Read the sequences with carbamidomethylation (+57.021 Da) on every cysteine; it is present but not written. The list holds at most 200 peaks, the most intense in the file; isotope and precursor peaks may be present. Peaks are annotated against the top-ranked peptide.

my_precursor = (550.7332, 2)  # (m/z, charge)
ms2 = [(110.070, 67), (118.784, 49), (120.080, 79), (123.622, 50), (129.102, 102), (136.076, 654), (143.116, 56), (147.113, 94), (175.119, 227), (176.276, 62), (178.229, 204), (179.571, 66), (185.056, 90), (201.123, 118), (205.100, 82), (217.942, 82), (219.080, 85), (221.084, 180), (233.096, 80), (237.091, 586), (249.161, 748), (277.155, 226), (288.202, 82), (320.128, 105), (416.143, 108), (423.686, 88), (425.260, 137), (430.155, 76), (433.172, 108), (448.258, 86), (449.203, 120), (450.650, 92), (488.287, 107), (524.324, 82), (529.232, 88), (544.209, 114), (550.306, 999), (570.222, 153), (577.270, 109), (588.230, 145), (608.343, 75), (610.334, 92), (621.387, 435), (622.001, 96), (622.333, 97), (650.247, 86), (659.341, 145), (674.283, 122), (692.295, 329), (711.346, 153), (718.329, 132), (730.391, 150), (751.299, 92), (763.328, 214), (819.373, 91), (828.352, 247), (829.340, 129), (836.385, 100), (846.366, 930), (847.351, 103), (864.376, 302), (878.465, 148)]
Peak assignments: {"136.076": "immonium Y", "205.100": "int. TM-CO", "219.080": "y(2)-H2O", "233.096": "int. TM", "237.091": "y(2)", "249.161": "a(2)", "277.155": "b(2)", "320.128": "y(3)-H2O", "416.143": "int. GDQD", "430.155": "int. DQDA", "449.203": "b(4)", "577.270": "b(5)", "674.283": "b(6)-H2O", "692.295": "b(6)", "763.328": "b(7)", "836.385": "a(8)", "846.366": "b(8)-H2O", "847.351": "b(8)-NH3", "864.376": "b(8)"}
Interpretation: YLGDQDATMS (firm, 99%)
Precursor mass error: +2.4 ppm
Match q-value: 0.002
Protein: Complement C3 (C3, Q2UVX4)
Protein positions: 1391-1400
Organism: Bos taurus
Measured neutral mass: 1099.452 Da
Residues the ladder does not order: Y1-L2, G3-D4, M9-S10

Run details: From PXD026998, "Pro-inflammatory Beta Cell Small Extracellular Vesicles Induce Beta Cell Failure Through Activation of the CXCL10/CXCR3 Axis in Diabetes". The sample was taken from Mus musculus. Conditions of this sample: strain: MIN6; material: small extracellular vesicles from beta cells. Proteins were proteolysed with trypsin. The mass spectrometer used was Orbitrap Fusion Lumos, with HCD as the fragmentation method.